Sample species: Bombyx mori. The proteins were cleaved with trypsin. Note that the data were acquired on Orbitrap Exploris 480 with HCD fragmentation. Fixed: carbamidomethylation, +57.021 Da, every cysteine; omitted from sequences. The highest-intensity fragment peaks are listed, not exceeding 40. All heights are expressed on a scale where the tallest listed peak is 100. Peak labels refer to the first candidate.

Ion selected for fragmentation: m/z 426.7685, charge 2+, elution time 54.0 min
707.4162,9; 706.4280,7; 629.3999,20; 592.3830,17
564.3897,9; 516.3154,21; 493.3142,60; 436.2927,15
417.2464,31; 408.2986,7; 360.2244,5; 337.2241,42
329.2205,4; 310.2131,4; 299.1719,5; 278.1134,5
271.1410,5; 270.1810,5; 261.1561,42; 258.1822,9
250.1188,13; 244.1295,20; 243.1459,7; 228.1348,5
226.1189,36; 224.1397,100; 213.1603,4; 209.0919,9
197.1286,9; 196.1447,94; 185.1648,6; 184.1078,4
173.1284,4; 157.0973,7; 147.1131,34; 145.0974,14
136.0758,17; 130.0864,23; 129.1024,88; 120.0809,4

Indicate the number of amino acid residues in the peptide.
8 residues.

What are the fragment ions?
147.1131 (y1+ +K); 261.1561 (y2+ +N); 360.2244 (y3+ +V); 417.2464 (y4+ +G); 436.2927 (b4+); 493.3142 (b5+ +G); 592.3830 (b6+ +V); 706.4280 (b7+ +N); 129.1024 (y1-H2O+); 130.0864 (y1-NH3+); 243.1459 (y2-H2O+); 244.1295 (y2-NH3+); 707.4162 (y7-NH3+); 408.2986 (a4+); 564.3897 (a6+); 271.1410 (int. GVN)

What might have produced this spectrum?
KLPPGVNK
Confidence: 95%

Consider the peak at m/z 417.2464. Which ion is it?
The peak at m/z 417.2464 is assigned to y4+, which represents the last 4 residues (GVNK), charge 1+.